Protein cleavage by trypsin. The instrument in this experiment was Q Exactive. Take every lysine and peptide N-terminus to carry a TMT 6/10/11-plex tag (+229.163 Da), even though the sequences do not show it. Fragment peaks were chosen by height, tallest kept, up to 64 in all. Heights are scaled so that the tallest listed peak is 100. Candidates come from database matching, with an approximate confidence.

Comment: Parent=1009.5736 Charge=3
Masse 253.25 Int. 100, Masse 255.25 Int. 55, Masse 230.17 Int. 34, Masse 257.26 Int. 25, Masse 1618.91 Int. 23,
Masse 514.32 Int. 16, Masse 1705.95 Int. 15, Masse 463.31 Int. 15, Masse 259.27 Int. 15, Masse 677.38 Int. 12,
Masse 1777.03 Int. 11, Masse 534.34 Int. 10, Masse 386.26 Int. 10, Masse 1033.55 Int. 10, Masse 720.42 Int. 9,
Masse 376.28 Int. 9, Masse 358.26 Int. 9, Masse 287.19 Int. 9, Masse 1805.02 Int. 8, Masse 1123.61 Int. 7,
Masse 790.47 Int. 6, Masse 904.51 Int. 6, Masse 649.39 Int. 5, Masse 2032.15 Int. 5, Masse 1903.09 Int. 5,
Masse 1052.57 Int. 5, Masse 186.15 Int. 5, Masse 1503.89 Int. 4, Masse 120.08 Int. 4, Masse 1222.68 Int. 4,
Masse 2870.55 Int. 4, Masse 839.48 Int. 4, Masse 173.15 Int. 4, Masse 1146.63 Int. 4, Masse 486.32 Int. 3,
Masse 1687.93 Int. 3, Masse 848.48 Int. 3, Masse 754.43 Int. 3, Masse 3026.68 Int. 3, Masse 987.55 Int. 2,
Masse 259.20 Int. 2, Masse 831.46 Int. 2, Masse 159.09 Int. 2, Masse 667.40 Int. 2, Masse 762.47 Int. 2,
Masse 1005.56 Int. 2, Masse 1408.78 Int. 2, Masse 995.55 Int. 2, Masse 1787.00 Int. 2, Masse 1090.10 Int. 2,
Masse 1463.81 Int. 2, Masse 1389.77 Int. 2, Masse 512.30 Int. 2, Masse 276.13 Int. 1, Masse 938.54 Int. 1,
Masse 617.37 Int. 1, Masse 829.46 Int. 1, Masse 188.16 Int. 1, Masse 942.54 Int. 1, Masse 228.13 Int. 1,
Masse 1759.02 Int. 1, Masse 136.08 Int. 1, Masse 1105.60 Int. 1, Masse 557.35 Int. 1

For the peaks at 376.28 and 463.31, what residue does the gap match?
The gap is 87.03, which matches serine (S), residue mass 87.03.

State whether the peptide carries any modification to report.
The answer is no.

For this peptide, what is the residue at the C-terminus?
K, that is, lysine.

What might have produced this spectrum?
GVQYLNEIKDSVVAGFQWASK
ID confidence: secure, 99%

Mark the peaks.
376.28,y1
463.31,y2
534.34,y3
720.42,y4
848.48,y5
995.55,y6
1052.57,y7
1123.61,y8
1222.68,y9
1408.78,y11
287.19,b1
386.26,b2
514.32,b3
677.38,b4
790.47,b5
904.51,b6
1033.55,b7
1146.63,b8
1503.89,b9
1618.91,b10
1705.95,b11
1805.02,b12
2032.15,b15
1090.10,b16++
831.46,y5-NH3
1105.60,y8-H2O
1687.93,b11-H2O
1787.00,b12-H2O
259.20,a1
358.26,a2
486.32,a3
649.39,a4
762.47,a5
1005.56,a7
1777.03,a12
3026.68,parent
228.13,int VQ
276.13,int FQ
120.08,Imm-F
136.08,Imm-Y
159.09,Imm-W
230.17,whole tag

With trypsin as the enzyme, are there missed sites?
Total missed: 1 (after K9).

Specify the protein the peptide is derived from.
Pre-tRNA nuclear export protein (KIW84_010203, A0A9D5BB72, Pisum sativum), residues 712 to 732 (not unique: other genes encoding it, 3).

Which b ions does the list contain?
b1, b2, b3, b4, b5, b6, b7, b8, b9, b10, b11, b12, b15 and b16.

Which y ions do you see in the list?
y1, y2, y3, y4, y5, y6, y7, y8, y9 and y11.